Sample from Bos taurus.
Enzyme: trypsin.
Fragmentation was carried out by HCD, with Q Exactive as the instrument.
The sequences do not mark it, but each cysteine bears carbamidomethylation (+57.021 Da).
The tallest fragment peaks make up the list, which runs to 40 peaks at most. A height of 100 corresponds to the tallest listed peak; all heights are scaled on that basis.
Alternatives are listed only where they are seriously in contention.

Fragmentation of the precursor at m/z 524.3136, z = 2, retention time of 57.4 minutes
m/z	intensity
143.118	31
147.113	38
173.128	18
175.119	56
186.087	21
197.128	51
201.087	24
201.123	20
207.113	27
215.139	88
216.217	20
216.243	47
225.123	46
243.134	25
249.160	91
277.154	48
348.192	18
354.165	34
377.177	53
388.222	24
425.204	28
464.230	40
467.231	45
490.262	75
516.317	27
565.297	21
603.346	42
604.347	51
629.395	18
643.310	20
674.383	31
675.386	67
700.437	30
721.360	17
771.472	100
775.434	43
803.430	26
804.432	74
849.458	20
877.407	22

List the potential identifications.
1) LYAAILQQK: 99%

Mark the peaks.
y7 771.472, a2 249.160, b2 277.154, y1 147.113, y6 700.437, y4 516.317, b3 348.192, y5 629.395

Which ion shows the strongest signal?
Identity of m/z 771.472: y7 - the last 7 residues (AAILQQK), charge 1+.